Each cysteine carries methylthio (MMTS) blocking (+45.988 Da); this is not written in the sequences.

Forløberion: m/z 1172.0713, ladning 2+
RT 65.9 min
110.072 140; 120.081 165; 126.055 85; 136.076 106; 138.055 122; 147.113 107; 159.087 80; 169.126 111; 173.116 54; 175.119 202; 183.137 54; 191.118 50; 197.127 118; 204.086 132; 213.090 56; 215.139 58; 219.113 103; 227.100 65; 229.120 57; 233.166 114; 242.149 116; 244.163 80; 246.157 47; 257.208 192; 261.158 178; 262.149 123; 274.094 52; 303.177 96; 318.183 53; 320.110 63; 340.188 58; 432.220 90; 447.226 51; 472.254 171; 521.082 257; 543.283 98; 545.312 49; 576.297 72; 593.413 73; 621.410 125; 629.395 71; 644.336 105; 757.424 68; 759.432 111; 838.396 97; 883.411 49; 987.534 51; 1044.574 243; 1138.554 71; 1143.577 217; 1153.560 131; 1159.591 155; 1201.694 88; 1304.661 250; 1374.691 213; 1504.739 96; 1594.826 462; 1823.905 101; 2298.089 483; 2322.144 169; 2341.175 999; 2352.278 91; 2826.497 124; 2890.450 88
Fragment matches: 120.081: immonium F | 175.119: y1 | 191.118: a2 | 219.113: b2 | 246.157: y2 | 318.183: b3 | 447.226: b4 | 472.254: y4 | 644.336: y6 | 757.424: y7 | 1143.577: y10
Sequences that fit:
1. AFVEEGDPEILEQELTAPEAR (confidence 99%)
Calculated mass: 2342.1278 Da
Error: +0.1 ppm
Explained intensity: 14%
Cleavages seen: 9 of 20
Neutral mass: 2342.128 Da

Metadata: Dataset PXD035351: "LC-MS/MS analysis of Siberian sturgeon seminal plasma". Sample source (organism): Acipenser baerii. The sample: material: seminal plasma; treatment: LH-RH injection. Proteolysis was carried out with trypsin. Measured on Orbitrap Exploris 480.